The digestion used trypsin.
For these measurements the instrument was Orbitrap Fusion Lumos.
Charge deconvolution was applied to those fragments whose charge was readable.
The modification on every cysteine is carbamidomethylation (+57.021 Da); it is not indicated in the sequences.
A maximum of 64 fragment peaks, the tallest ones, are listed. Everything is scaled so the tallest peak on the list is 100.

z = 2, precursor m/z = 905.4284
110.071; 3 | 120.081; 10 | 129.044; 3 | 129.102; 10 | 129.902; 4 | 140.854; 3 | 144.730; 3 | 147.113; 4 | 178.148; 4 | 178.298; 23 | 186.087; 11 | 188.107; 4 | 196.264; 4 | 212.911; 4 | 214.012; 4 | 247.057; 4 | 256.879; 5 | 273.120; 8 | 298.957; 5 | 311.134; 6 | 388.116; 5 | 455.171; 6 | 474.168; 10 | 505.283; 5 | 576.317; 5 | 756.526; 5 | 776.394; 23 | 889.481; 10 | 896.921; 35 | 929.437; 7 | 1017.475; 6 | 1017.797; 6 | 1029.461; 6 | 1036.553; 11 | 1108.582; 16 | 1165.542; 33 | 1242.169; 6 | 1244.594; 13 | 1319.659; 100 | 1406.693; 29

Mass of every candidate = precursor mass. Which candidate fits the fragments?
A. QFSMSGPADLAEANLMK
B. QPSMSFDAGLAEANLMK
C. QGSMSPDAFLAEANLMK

Option: C; peptide: QGSMSPDAFLAEANLMK. b and y ions matched: 5 for A, 5 for B and 10 for C.

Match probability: 99%
Assignments:
m/z 147.113: y_1+ +K
m/z 505.283: y_4+ +NLM
m/z 576.317: y_5+ +A
m/z 776.394: y_7+ +AE
m/z 889.481: y_8+ +L
m/z 1036.553: y_9+ +F
m/z 1319.659: y_12+ +PDA
m/z 1406.693: y_13+ +S
m/z 186.087: b_2+ +QG
m/z 273.120: b_3+ +S
m/z 129.102: y_1-H2O+
m/z 474.168: b_5-NH3+
m/z 896.921: parent-NH3++
m/z 120.081: imm(F)